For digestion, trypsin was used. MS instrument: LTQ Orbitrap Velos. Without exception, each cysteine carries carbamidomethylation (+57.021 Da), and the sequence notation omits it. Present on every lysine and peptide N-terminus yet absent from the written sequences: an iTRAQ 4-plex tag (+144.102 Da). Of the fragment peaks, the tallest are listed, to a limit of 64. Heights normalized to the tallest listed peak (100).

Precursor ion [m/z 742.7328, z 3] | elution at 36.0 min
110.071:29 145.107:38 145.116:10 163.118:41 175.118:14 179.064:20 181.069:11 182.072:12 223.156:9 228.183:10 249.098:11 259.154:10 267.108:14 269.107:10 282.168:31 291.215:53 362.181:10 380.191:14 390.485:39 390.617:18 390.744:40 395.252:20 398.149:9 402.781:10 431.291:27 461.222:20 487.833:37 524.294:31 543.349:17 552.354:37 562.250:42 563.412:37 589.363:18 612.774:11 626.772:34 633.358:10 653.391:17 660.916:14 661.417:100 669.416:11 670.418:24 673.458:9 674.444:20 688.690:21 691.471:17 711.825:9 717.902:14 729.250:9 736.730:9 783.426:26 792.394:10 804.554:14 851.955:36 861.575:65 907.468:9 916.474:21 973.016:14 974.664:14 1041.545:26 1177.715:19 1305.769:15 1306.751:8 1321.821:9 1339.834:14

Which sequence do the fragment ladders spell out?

At charge 3+, a precursor m/z of 742.7328 gives a neutral mass of 2225.177 Da.

Stepping through the y ions from the C-terminus, beginning from water plus a proton (19.018):
y1 291.215: +272.197 = K(+144.10)
y2 563.412: +272.197 = K(+144.10)
y3 691.471: +128.059 = Q
y4 804.554: +113.083 = L/I
y5 861.575: +57.021 = G
y6 974.664: +113.089 = L/I
y 1305.769: +331.105 = unidentified residues
Last y ion to MH+: 920.41 = unidentified residues

b ladder, starting at 1.007 for a proton, read from the N-terminus:
b1 282.168: +281.161 = H with the terminal +144.10
b2 395.252: +113.084 = L/I
b3 524.294: +129.042 = E
b5 792.394: +268.100 = a gap that fits H + M (order open)

The complement of y 1305.769 lies 129.03 from b 792.394: E

Sequence with mass gaps: HLE(268.100 Da)E(331.105 Da)LGLQKK. I and L are not distinguished.

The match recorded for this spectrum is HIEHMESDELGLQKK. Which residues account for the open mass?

The gap of 268.100 is HM, calculated 268.099.
The gap of 331.105 is SDE, calculated 331.102.
The whole peptide comes to 2225.184 Da, against 2225.177 measured.

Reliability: firm, 99%
Peak annotations: 110.071 is imm(H), 145.107 is whole tag, 249.098 is int(EH-H2O), 267.108 is int(EH), 269.107 is int(HM), 282.168 is b1, 291.215 is y1, 362.181 is int(IEH-H2O), 380.191 is int(IEH), 395.252 is b2, 398.149 is int(EHM), 402.781 is y4^2, 431.291 is y5^2, 461.222 is b6^2, 487.833 is y6^2, 524.294 is b3, 543.349 is y7-H2O^2, 552.354 is y7^2, 562.250 is b8^2, 563.412 is y2, 626.772 is b9^2, 673.458 is y3-H2O, 674.444 is y3-NH3, 691.471 is y3, 711.825 is b11^2, 717.902 is y10^2, 736.730 is precursor-H2O^3, 783.426 is y11^2, 792.394 is b5, 804.554 is y4, 851.955 is y12^2, 861.575 is y5, 907.468 is y13-H2O^2, 916.474 is y13^2, 973.016 is y14^2, 974.664 is y6, 1305.769 is y9, 1306.751 is y9+i